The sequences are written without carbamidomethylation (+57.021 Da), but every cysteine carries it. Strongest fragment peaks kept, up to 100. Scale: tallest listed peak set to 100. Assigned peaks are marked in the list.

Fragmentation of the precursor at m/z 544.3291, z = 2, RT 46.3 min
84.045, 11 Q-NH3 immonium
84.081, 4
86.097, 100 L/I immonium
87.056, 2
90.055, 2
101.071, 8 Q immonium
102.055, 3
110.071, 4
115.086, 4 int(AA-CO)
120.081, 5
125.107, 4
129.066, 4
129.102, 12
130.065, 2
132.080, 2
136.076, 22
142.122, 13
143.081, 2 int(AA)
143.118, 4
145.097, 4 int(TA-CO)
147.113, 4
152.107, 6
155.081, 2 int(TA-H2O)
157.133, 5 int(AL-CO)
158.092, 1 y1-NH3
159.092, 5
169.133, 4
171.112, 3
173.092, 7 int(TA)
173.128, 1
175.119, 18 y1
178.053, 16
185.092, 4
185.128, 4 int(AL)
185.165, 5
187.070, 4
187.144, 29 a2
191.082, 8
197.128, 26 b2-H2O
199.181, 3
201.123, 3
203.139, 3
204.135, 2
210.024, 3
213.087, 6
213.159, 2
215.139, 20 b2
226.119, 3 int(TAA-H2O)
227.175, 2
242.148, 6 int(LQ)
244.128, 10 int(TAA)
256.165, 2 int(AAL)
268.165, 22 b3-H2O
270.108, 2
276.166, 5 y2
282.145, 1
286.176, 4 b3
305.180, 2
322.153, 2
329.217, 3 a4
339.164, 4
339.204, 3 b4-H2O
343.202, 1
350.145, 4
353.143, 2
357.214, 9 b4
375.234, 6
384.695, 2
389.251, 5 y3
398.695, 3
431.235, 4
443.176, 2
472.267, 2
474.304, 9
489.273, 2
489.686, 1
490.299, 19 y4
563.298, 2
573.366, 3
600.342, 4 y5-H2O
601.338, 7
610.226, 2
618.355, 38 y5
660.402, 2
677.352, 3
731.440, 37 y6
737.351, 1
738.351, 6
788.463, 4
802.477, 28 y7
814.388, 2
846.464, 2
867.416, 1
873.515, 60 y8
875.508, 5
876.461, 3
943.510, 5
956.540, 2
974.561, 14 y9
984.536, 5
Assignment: LTAALQTLTR
Chance of being right: 99%
Modifications: none
Molecular formula: C47H86N14O15
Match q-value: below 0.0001
Protein's organism: Amycolatopsis mediterranei

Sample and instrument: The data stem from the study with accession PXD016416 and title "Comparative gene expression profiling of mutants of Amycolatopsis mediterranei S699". The sample was taken from Amycolatopsis mediterranei S699. The sample: material: cells. Digestion protease: trypsin. The mass spectrometer was Q Exactive.